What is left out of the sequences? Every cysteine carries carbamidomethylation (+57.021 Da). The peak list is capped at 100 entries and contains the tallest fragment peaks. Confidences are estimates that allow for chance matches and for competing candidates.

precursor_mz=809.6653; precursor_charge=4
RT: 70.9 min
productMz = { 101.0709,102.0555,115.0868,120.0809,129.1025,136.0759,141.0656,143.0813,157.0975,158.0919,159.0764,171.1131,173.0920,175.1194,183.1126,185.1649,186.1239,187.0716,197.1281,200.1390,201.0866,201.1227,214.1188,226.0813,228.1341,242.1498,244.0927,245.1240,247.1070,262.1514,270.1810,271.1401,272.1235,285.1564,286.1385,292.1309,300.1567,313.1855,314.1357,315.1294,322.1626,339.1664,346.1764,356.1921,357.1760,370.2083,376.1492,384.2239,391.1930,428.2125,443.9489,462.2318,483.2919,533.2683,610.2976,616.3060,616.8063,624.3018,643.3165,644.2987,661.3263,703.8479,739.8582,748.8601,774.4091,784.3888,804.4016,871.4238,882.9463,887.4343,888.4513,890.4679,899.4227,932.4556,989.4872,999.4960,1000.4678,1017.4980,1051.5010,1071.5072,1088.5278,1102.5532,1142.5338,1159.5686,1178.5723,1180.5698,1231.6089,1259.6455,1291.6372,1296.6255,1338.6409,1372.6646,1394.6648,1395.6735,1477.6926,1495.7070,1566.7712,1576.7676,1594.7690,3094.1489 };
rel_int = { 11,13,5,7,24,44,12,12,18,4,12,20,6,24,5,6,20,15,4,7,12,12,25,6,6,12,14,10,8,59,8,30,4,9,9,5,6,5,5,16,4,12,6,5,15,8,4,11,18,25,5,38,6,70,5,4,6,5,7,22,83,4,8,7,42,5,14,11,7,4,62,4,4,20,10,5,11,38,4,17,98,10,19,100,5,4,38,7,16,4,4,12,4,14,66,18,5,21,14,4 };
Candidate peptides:
1. ADLGAYQNRLEYTVIGVNVAAENLQAAESR 99%
Formula: C139H223N41O48; Error: +1.6 ppm; Explained intensity: 87%; Neutral mass: 3234.632 Da; Residues whose order the peaks leave open: A1-D2, Y6-R9, I15-G16, N18-V19
Fragment assignments: 101.07 immonium Q | 102.06 immonium E | 115.09 internal AA-CO | 129.10 internal GV-CO | 136.08 immonium Y | 143.08 internal AA | 157.10 internal GV | 158.09 y1-NH3 | 159.08 a2 | 171.11 internal LG | 173.09 internal AE-CO | 175.12 y1 | 183.11 internal TV-H2O | 186.12 internal VN-CO | 187.07 b2 | 200.14 internal NL-CO | 201.09 internal AE | 201.12 internal TV | 214.12 internal VN | 226.08 internal EN-H2O | 228.13 internal NL | 242.15 internal LQ | 244.09 internal EN | 245.12 y2-NH3 | 262.15 y2 | 270.18 internal VIG | 271.14 internal GVN | 272.12 internal AAE | 285.16 internal NVA | 286.14 internal DLG | 292.13 internal YQ | 300.16 b3 | 313.19 internal VNV | 315.13 internal AEN | 322.16 y6-H2O++ | 339.17 b4-H2O | 356.19 internal NLQ | 357.18 b4 | 370.21 internal GVNV | 384.22 internal IGVN | 391.19 y3 | 428.21 b5 | 462.23 y4 | 533.27 y5 | 616.31 b11++ | 643.32 y6-H2O | 644.30 y6-NH3 | 661.33 y6 | 739.86 b13-NH3++ | 774.41 y7 | 871.42 y8-NH3 | 882.95 b16++ | 888.45 y8 | 989.49 b9 | 999.50 y9-H2O | 1000.47 y9-NH3 | 1017.50 y9 | 1071.51 y10-NH3 | 1088.53 y10 | 1102.55 b10 | 1142.53 y11-NH3 | 1159.57 y11 | 1231.61 b11 | 1372.66 y13 | 1394.66 b12 | 1477.69 b13-H2O | 1495.71 b13 | 1576.77 b14-H2O | 1594.77 b14

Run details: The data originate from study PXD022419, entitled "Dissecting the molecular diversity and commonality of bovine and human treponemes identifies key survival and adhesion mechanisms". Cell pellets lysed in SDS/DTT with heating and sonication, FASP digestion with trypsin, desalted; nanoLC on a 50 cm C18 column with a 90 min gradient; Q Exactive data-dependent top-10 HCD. The protease here was trypsin. Which instrument? Q Exactive.